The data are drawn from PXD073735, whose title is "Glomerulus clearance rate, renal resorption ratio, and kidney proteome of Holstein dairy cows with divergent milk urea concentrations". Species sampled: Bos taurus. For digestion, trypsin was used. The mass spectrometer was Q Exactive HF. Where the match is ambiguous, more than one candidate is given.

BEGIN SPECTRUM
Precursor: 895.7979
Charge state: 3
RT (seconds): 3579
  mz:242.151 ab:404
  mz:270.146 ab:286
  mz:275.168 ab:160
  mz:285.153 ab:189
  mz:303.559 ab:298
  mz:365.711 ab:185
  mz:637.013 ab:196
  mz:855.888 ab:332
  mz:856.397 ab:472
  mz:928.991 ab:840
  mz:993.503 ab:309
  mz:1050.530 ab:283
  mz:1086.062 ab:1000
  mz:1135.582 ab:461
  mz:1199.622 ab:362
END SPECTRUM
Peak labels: 1086.06 y20++ | 928.99 y17++ | 1135.58 y21++ | 1199.62 y22++ | 993.50 y18++ | 270.15 b3-H2O | 1050.53 y19++ | 285.15 int VAN | 365.71 y6++ | 275.17 y2
Peptide candidates:
- SSLQVANEPVLAFTQGSPERDALQK 90%
Calculated monoisotopic mass: 2684.3770 Da; Backbone bonds with an ion: 8 of 24; Source protein: Delta-1-pyrroline-5-carboxylate dehydrogenase, mitochondrial (ALDH4A1, A7YWE4); Location: 28-52; Organism: Bos taurus; Order not shown by the fragments: S1-L3, P9-E19, R20-L23, Q24-K25